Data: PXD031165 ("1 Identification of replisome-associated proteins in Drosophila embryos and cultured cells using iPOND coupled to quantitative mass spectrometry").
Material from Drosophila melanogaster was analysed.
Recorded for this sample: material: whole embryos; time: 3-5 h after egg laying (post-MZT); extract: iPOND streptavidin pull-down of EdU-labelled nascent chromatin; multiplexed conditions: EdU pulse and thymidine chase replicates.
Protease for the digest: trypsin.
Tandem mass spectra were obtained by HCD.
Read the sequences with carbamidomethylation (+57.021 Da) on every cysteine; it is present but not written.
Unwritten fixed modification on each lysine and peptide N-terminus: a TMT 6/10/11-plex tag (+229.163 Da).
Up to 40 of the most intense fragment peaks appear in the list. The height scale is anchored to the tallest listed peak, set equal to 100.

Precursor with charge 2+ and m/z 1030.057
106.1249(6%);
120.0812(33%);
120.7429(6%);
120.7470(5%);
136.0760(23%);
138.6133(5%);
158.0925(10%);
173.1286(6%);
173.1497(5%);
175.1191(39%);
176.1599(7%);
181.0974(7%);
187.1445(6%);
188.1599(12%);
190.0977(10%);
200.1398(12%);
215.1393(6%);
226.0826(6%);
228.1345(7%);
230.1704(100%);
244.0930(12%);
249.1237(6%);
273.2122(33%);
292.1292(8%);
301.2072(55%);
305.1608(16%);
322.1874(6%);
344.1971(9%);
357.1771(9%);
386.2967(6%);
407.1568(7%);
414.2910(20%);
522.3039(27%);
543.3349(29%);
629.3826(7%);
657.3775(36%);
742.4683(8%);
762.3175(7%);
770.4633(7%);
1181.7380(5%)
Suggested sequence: ALENIFTIYQDTVFR [0.99]
Formula: C93[13C]4H148N21[15N]O27
Intensity explained: 85%
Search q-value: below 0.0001
Protein: Kinesin-like protein subito (sub, Q9V877)
Protein positions: 192-206
Neutral mass: 2058.099 Da
Order not fixed by the main ion series: F6-D11, T12-V13
Identified fragments:
106.1249(6%) = ?;
120.0812(33%) = imm. F;
120.7429(6%) = ?;
120.7470(5%) = ?;
136.0760(23%) = imm. Y;
138.6133(5%) = ?;
158.0925(10%) = y_1-NH3;
173.1286(6%) = ?;
173.1497(5%) = ?;
175.1191(39%) = y_1;
176.1599(7%) = ?;
181.0974(7%) = ?;
187.1445(6%) = int TI-CO;
188.1599(12%) = ?;
190.0977(10%) = ?;
200.1398(12%) = int NI-CO;
215.1393(6%) = int TI;
226.0826(6%) = int EN-H2O;
228.1345(7%) = int NI;
230.1704(100%) = cleaved tag;
244.0930(12%) = int EN;
249.1237(6%) = int FT;
273.2122(33%) = a_1;
292.1292(8%) = int YQ;
301.2072(55%) = b_1;
305.1608(16%) = y_2-NH3;
322.1874(6%) = y_2;
344.1971(9%) = ?;
357.1771(9%) = int LEN;
386.2967(6%) = a_2;
407.1568(7%) = int YQD;
414.2910(20%) = b_2;
522.3039(27%) = y_4;
543.3349(29%) = b_3;
629.3826(7%) = a_4;
657.3775(36%) = b_4;
742.4683(8%) = a_5;
762.3175(7%) = ?;
770.4633(7%) = b_5;
1181.7380(5%) = ?